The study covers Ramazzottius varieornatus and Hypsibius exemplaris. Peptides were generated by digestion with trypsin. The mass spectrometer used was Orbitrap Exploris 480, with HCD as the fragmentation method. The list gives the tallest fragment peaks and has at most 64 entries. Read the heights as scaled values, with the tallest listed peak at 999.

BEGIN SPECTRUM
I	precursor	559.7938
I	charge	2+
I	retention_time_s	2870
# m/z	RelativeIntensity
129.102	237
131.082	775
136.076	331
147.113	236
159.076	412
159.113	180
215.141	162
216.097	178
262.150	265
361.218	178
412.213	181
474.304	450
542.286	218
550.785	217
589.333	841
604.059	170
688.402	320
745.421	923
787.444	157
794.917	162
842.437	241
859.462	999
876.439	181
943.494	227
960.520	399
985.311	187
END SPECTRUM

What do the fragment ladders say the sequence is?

The 2+ precursor ion, m/z 559.7938, has neutral mass 1117.573 Da.

y series, C-terminal end first, starting from the mass of water plus a proton (19.018):
y2 262.150: +243.132 = tentatively D + K, or R + S, order unknown
y3 361.218: +99.068 = V
y4 474.304: +113.086 = L/I
y5 589.333: +115.029 = D
y6 688.402: +99.069 = V
y7 745.421: +57.019 = G
y8 859.462: +114.041 = N
y9 960.520: +101.058 = T
Intact peptide (MH+) less the final y ion: 158.06 = tentatively A + S, or G + T, order unknown

That gives [gap 158.06]TNGVDLV[gap 243.132]; these steps do not settle the rest. L is written for L/I.

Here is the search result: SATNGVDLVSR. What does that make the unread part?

158.06 = SA (calculated 158.069)
243.132 = SR (calculated 243.133)
Whole peptide: calculated 1117.573 Da, measured 1117.573.

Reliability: 0.99
Interpreted peaks: a2 = 131.08, b2 = 159.08, int TN = 216.10, y2 = 262.15, y3 = 361.22, y4 = 474.30, precursor-H2O(2+) = 550.79, y5 = 589.33, y6 = 688.40, y7 = 745.42, y8-NH3 = 842.44, y8 = 859.46, y9-NH3 = 943.49, y9 = 960.52